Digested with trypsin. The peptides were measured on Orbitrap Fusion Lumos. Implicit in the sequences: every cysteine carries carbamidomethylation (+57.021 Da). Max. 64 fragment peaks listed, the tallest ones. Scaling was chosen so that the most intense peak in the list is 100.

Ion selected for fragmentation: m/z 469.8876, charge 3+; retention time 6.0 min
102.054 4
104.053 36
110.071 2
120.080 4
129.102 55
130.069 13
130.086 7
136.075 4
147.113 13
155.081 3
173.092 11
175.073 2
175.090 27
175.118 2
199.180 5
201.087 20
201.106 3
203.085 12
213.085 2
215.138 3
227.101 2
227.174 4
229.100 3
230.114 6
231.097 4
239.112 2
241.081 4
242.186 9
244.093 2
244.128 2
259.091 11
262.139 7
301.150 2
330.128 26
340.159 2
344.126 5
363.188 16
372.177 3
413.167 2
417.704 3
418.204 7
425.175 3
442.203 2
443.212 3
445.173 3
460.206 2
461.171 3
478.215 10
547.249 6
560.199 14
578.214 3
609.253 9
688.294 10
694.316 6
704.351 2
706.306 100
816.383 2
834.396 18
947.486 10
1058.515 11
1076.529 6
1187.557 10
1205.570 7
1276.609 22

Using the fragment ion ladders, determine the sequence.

Given a precursor m/z of 469.8876 and a charge of 3+, the neutral mass equals 1406.641 Da.

The y ions, taken from the C-terminus, build up from water plus a proton (19.018):
y1 147.113: +128.095 = K
y2 262.139: +115.026 = D
y3 363.188: +101.049 = T
y4 478.215: +115.027 = D
y5 609.253: +131.038 = M
y6 706.306: +97.053 = P
y7 834.396: +128.090 = K
y8 947.486: +113.090 = L/I
y9 1076.529: +129.043 = E
y10 1205.570: +129.041 = E
y11 1276.609: +71.039 = A
Gap between the last y ion and the whole peptide (MH+): 131.04 = M

b series (read from the N-terminus; start 1.007, a proton):
b2 203.085: +202.078 = maybe A + M, or D + S, or T + T; order not shown
b4 461.171: +258.086 = maybe E + E

So the match is MAEELKPMDTDK, and its mass works out to 1406.642 Da. The mass differences alone cannot distinguish L from I.

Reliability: 99%
Peak assignments:
147.113 → y(1)
262.139 → y(2)
363.188 → y(3)
478.215 → y(4)
609.253 → y(5)
706.306 → y(6)
834.396 → y(7)
417.704 → y(7)^2
947.486 → y(8)
1076.529 → y(9)
1205.570 → y(10)
1276.609 → y(11)
203.085 → b(2)
461.171 → b(4)
129.102 → y(1)-18
130.086 → y(1)-17
244.128 → y(2)-18
173.092 → y(3)-18^2
460.206 → y(4)-18
231.097 → y(4)-17^2
688.294 → y(6)-18
816.383 → y(7)-18
1058.515 → y(9)-18
1187.557 → y(10)-18
175.090 → a(2)
201.087 → int AE
201.106 → int PM-28
229.100 → int PM
241.081 → int EE-18
242.186 → int LK
259.091 → int EE
330.128 → int AEE
344.126 → int PMD
372.177 → int EEL
443.212 → int AEEL
445.173 → int PMDT
560.199 → int PMDTD
102.054 → Imm-E
104.053 → Imm-M